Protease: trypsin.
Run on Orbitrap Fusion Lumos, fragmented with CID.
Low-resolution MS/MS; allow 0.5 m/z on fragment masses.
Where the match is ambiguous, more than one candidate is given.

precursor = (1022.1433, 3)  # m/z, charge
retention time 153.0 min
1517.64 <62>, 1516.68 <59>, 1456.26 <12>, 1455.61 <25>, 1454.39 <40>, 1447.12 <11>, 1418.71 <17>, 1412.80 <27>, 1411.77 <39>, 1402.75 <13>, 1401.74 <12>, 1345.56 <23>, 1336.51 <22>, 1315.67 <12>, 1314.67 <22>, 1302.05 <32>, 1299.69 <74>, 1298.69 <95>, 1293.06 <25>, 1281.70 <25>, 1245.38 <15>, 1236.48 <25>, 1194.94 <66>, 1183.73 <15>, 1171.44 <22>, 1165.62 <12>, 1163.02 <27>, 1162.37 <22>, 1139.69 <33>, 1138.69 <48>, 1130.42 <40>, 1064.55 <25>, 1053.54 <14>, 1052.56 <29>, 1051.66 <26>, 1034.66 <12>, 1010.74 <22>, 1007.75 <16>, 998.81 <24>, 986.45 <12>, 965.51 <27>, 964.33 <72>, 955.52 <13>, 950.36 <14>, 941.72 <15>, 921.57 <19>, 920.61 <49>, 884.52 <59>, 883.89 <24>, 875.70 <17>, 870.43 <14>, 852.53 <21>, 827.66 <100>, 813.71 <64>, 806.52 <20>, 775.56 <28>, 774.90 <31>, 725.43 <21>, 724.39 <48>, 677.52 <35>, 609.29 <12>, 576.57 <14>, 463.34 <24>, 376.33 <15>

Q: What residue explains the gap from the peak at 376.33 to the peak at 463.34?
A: The step is 87.01; serine (S) has residue mass 87.03 and matches it.

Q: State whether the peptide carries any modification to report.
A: The answer is yes: a TMT 6/10/11-plex tag on the N-terminus, carbamidomethylation on C14 and a TMT 6/10/11-plex tag on K22.

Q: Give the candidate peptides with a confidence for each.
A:
- (+229.16)-SYEDQLSMMSDHLC(+57.02)SMNETLSK(+229.16), 0.99

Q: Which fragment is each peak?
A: y1 at 376.33, y2 at 463.34, y3 at 576.57, b3 at 609.29, y4 at 677.52, b4 at 724.39, b4 13C at 725.43, y11++ at 774.90, y5 at 806.52, b12++ at 827.66, b5 at 852.53, b13++ at 883.89, y6 at 920.61, y6 13C at 921.57, y14++ at 941.72, b14++ at 964.33, b15++ at 1007.75, y7 at 1051.66, b7 at 1052.56, b7 13C at 1053.54, b17++ at 1130.42, y8 at 1138.69, y8 13C at 1139.69, b8-H2O at 1165.62, y18++ at 1171.44, b8 at 1183.73, b18++ at 1194.94, b19++ at 1245.38, y9-NH3 at 1281.70, y9 at 1298.69, y9 13C at 1299.69, b20++ at 1302.05, b9 at 1314.67, b9 13C at 1315.67, b21++ at 1345.56, b10 at 1401.74, b10 13C at 1402.75, y10 at 1411.77, y10 13C at 1412.80, b11 at 1516.68, b11 13C at 1517.64

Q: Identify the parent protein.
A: Protein phosphatase 1 regulatory subunit 21 (PPP1R21, Q6ZMI0), residues 737 to 758.

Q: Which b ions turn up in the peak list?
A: b3, b4, b5, b7, b8, b9, b10, b11, b12, b13, b14, b15, b17, b18, b19, b20 and b21.

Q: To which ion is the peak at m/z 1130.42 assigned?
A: m/z 1130.42 is b17++: the first 17 residues (SYEDQLSMMSDHLCSMN), charge 2+.

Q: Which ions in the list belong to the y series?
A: y1, y2, y3, y4, y5, y6, y7, y8, y9, y10, y11, y14 and y18.